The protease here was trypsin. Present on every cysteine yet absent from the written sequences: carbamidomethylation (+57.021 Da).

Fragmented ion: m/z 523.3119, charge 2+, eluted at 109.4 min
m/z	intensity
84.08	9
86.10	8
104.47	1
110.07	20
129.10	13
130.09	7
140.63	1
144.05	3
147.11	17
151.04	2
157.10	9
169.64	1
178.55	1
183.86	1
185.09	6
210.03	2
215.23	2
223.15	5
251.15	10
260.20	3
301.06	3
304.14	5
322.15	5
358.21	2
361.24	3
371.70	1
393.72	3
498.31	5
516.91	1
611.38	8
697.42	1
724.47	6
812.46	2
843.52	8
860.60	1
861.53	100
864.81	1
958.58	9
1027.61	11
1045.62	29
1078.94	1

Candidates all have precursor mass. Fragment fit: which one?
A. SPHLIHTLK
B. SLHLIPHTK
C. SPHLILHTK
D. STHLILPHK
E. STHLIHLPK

A
b and y ions with a match: 11 for A, 2 for B, 8 for C, 2 for D and 2 for E.

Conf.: 0.99
Explained peaks:
84.08	imm(K-NH3)
86.10	imm(L/I)
110.07	imm(H)
129.10	y1-H2O
130.09	y1-NH3
147.11	y1
157.10	a2
185.09	b2
223.15	int HL-CO
251.15	int HL
260.20	y2
304.14	b3-H2O
322.15	b3
361.24	y3
393.72	b7 2+
498.31	y4
611.38	y5
724.47	y6
843.52	y7-H2O
861.53	y7
958.58	y8
1045.62	prec